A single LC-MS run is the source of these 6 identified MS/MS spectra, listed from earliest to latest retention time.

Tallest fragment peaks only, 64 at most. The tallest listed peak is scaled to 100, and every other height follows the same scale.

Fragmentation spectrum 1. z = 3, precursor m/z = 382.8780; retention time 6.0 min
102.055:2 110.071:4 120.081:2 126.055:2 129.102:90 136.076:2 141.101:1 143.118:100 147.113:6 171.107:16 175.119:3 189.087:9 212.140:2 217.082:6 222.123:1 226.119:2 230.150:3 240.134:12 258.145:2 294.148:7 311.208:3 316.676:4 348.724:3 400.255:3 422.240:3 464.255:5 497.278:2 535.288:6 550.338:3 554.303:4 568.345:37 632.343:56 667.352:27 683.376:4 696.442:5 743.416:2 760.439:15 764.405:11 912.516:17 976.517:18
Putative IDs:
  GLSEKPAGLM[+15.9949]K | 0.99
Modified residues: oxidation on M10 | Order not shown by the fragments: G1-L2, G8-L9
Labelled peaks:
immonium E: 102.055
y1-H2O: 129.102
a2: 143.118
y1: 147.113
int. SE-CO: 189.087
int. SE: 217.082
int. PAG: 226.119
a3: 230.150
b3-H2O: 240.134
b3: 258.145
y2: 294.148
y6++: 316.676
y4-CH4SO: 400.255
y4: 464.255
y5: 535.288
y6-CH4SO: 568.345
y6: 632.343
b7: 683.376
y7-CH4SO: 696.442
y7-NH3: 743.416
y7: 760.439
y9-CH4SO: 912.516
y9: 976.517

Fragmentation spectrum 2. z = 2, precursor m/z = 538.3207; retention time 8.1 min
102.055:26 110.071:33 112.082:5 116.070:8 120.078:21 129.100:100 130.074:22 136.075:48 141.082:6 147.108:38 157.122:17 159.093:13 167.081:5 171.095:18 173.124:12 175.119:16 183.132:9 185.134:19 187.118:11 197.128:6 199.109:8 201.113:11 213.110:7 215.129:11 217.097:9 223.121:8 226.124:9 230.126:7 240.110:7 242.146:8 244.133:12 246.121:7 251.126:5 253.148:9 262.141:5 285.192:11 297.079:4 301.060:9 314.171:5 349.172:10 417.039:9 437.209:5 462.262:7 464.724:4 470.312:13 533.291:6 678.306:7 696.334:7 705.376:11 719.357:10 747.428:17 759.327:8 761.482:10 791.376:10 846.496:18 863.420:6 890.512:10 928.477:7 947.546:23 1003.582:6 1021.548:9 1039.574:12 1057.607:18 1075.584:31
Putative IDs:
  KTVTLAISDK | 0.90
Modified residues: none | Order not shown by the fragments: T4-L5, D9-K10
Labelled peaks:
y2-H2O: 244.133
y2: 262.141
y3: 349.172
y4: 462.262
y5: 533.291
y7: 747.428
y8: 846.496
y9: 947.546

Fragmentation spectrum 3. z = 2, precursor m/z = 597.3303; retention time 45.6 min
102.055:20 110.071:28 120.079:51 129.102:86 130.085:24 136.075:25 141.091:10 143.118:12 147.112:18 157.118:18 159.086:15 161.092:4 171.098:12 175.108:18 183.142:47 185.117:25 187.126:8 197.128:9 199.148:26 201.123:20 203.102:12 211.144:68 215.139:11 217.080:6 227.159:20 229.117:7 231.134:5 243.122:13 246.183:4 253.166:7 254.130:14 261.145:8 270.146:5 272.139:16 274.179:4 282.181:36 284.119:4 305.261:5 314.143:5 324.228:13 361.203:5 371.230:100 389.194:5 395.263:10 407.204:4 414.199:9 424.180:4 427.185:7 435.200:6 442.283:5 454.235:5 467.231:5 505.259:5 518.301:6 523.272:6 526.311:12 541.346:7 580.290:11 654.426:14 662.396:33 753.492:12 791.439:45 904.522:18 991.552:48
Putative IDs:
  TTSLEFINIR | 0.90
Modified residues: none | Order not shown by the fragments: F6-R10
Labelled peaks:
immonium E: 102.055
immonium F: 120.079
a2: 175.108
b2: 203.102
y5: 662.396
y6: 791.439
y7: 904.522
y8: 991.552

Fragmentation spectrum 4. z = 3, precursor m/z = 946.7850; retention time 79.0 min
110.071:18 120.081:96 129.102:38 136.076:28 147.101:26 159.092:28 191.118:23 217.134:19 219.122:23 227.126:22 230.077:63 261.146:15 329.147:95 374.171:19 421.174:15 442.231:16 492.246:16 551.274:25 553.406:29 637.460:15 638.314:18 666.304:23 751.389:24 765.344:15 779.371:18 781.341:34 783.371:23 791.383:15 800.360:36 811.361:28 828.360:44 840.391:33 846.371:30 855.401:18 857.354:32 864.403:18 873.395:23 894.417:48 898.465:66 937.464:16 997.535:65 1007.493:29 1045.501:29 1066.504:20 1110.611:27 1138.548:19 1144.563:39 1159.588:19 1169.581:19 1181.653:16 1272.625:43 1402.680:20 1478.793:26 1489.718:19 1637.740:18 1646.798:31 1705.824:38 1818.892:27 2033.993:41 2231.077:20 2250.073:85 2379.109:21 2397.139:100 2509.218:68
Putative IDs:
  NDVLFTDSQLSQAFQHIIDDSTTSR | 0.99
Modified residues: none | Order not shown by the fragments: N1-D2, T6-D7, S8-Q9, S11-F14, S21-R25
Labelled peaks:
immonium H: 110.071
immonium F: 120.081
b2: 230.077
b3: 329.147
b4: 442.231
y5: 551.274
y6: 666.304
y7: 781.341
y8: 894.417
y9: 1007.493
y19-NH3++: 1066.504
y10: 1144.563
y11: 1272.625
y12-NH3: 1402.680
y15: 1705.824
y16: 1818.892
y18: 2033.993
y20: 2250.073
y21-H2O: 2379.109
y21: 2397.139

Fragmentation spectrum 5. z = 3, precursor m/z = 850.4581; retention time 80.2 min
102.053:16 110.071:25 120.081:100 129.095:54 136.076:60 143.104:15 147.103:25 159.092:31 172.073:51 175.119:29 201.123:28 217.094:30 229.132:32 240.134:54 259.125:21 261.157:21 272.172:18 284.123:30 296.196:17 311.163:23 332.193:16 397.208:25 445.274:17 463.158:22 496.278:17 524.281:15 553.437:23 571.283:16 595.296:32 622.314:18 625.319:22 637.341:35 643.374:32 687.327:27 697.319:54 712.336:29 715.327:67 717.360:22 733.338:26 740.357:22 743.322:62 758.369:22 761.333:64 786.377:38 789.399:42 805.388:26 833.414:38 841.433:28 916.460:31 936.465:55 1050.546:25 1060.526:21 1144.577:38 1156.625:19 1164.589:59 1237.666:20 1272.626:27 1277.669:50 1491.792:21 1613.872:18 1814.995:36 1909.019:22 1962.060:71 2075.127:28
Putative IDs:
  GNVGFIFTNESLQEIKDVIIANK | 0.90
Modified residues: none | Order not shown by the fragments: G1-N2, V3-F5, T8-I19, N22-K23
Labelled peaks:
immonium F: 120.081
b2: 172.073
y2: 261.157
y3: 332.193
y4: 445.274
b6-NH3: 571.283
b7-H2O: 717.360
y22-H2O++: 1237.666
y16: 1814.995
y17: 1962.060
y18: 2075.127

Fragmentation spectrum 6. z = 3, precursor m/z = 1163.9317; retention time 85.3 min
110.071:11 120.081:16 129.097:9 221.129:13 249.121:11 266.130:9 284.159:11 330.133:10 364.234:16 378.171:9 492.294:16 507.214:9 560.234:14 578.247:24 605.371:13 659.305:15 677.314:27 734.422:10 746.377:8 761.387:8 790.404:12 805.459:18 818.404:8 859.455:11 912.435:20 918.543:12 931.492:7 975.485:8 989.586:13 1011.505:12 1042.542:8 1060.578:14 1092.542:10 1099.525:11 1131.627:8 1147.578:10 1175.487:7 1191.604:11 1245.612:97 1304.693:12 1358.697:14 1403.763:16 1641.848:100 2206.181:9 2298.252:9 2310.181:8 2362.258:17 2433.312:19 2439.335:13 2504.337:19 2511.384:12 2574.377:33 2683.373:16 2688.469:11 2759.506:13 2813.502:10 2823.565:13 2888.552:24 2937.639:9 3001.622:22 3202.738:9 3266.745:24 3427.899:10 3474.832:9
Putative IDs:
  TFEEAVIQGLASDGGLFIPSVIPHVSSSDLFEK | 0.90
Modified residues: none | Order not shown by the fragments: T1-F2, Q8-G9, L10-I18, P19-V21, P23-H24, S26-K33
Labelled peaks:
immonium H: 110.071
immonium F: 120.081
a2: 221.129
b2: 249.121
int. PSV: 284.159
int. EEA: 330.133
b3: 378.171
b4: 507.214
b5-H2O: 560.234
b5: 578.247
b6-H2O: 659.305
b6: 677.314
b7: 790.404
y8: 912.435
b9: 975.485
y9: 1011.505
y11: 1245.612
y12: 1358.697
y15: 1641.848
y26-NH3: 2683.373
y27: 2813.502

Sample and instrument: Protease: trypsin.